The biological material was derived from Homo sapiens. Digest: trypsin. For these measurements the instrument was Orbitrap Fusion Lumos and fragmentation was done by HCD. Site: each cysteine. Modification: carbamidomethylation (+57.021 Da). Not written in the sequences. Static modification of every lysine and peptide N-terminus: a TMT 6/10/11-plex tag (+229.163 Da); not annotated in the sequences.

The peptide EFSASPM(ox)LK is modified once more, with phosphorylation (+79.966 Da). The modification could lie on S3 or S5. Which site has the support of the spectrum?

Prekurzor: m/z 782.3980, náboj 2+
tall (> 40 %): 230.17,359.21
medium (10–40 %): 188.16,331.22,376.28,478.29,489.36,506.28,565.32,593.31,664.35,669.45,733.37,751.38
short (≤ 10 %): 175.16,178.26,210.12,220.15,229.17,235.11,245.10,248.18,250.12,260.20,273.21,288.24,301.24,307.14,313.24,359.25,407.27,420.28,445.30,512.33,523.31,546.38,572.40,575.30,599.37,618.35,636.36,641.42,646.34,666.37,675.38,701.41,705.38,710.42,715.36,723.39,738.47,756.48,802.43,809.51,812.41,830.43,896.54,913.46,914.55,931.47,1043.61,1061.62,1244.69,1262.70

Modification site S5, peptide EFSAS(ph)PM(ox)LK. The ions b3 at 593.31 and b4 at 664.35 fit S5 and not S3.

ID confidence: 99%
Peak labels: 230.17 -> cleaved tag; 235.11 -> FS internal; 245.10 -> PM(ox) internal; 331.22 -> a1; 359.21 -> b1; 359.25 -> y1-NH3; 376.28 -> y1; 478.29 -> a2; 489.36 -> y2; 506.28 -> b2; 565.32 -> a3; 572.40 -> y3-CH4SO; 575.30 -> b3-H2O; 593.31 -> b3; 636.36 -> a4; 646.34 -> b4-H2O; 664.35 -> b4; 669.45 -> y4-CH4SO; 733.37 -> b5-H3PO4; 830.43 -> b6-H3PO4